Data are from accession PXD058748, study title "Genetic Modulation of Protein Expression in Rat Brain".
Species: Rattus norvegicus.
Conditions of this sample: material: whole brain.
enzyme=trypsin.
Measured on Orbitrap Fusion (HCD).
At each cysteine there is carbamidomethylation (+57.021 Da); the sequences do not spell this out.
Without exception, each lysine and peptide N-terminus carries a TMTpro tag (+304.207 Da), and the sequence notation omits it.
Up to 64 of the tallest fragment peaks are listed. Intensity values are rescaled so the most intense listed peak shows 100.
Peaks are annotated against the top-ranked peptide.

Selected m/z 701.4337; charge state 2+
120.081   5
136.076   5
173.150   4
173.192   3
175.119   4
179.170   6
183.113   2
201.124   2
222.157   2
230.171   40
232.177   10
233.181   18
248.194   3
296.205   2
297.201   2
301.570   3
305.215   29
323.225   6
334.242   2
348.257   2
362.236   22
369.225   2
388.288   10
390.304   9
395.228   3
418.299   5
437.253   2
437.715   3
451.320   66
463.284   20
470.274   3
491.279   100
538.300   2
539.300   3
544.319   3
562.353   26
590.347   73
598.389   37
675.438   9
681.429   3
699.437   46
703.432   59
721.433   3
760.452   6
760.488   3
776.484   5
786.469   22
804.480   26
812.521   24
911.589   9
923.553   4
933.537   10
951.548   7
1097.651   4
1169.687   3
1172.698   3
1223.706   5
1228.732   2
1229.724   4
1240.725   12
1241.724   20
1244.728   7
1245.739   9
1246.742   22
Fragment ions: {"120.08": "immonium F", "305.22": "tag ion", "334.24": "a1", "362.24": "b1", "451.32": "y1", "463.28": "a2", "491.28": "b2", "562.35": "a3", "590.35": "b3", "598.39": "y2", "675.44": "a4", "681.43": "y3-H2O", "699.44": "y3", "703.43": "b4", "776.48": "a5", "786.47": "b5-H2O", "804.48": "b5", "812.52": "y4", "911.59": "y5", "923.55": "a6", "933.54": "b6-H2O", "951.55": "b6"}
ID: GEVLTFK
Estimated confidence: 99%
Mods: only the fixed ones; Formula: C53[13C]14H110N10[15N]4O17; Share of listed intensity explained: 70%; Neutral mass: 1400.853 Da; Order not shown by the fragments: none